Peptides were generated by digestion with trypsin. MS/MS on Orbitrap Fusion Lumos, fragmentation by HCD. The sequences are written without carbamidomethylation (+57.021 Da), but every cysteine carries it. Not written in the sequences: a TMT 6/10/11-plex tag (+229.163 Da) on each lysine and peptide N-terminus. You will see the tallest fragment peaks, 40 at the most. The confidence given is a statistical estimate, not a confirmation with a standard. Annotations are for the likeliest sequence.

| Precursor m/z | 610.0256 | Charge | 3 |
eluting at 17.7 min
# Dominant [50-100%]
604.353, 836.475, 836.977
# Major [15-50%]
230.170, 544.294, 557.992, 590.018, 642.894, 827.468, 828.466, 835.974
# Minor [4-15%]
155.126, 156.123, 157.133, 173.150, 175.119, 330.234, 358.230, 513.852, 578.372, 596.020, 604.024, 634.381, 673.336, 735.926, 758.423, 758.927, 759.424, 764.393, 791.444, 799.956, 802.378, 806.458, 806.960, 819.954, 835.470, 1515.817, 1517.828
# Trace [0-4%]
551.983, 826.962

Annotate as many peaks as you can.
175.119 is y1 +R; 513.852 is y4^2 +KHK; 578.372 is y5^2 +E; 642.894 is y6^2 +E; 735.926 is y8^2 +AD; 358.230 is b1 +Q; 544.294 is b3 +AD; 673.336 is b4 +E; 802.378 is b5 +E; 634.381 is y6-NH3^2; 330.234 is a1; 604.024 is precursor-H2O^3; 604.353 is precursor-NH3^3; 230.170 is intact tag

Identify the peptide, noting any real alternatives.
QADEEKHKR
Probability: 99%

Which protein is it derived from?
Exportin-1 (XPO1, O14980), residues 1044 to 1052.

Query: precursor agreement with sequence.
The calculated m/z is 610.0263, so the error is -1.2 ppm.

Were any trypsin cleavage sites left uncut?
Yes, 2: after K6 and K8.